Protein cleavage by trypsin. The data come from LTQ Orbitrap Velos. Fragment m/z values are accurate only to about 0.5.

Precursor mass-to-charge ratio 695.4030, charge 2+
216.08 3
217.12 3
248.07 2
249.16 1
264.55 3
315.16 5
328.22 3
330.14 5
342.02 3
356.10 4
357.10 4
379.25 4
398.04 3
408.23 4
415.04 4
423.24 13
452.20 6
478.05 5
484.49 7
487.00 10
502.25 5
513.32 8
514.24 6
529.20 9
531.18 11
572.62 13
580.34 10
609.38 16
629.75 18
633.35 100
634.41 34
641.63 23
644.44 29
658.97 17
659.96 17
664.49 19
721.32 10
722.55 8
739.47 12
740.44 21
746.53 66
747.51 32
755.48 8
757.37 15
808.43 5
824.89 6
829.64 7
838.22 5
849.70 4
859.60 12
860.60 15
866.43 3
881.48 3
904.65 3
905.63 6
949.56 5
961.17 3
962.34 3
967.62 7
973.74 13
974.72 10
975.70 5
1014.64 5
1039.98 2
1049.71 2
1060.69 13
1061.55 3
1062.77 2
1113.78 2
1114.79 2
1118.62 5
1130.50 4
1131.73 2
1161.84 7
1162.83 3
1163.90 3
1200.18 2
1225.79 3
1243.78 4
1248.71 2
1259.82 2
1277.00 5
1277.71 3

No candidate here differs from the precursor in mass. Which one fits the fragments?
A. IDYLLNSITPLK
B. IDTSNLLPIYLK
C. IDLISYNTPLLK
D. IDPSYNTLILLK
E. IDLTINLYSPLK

(B)

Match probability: 99%
Marked peaks:
m/z 330.14: b3
m/z 423.24: y3
m/z 513.32: b5-H2O
m/z 531.18: b5
m/z 572.62: y10-H2O²⁺
m/z 633.35: y5
m/z 634.41: y5 13C
m/z 644.44: b6
m/z 739.47: b7-H2O
m/z 740.44: b7-NH3
m/z 746.53: y6
m/z 747.51: y6 13C
m/z 757.37: b7
m/z 859.60: y7
m/z 949.56: b9-H2O
m/z 967.62: b9
m/z 973.74: y8
m/z 974.72: y8 13C
m/z 1060.69: y9
m/z 1061.55: y9 13C
m/z 1130.50: b10
m/z 1161.84: y10
m/z 1162.83: y10 13C
m/z 1225.79: b11-H2O
m/z 1243.78: b11
m/z 1259.82: y11-NH3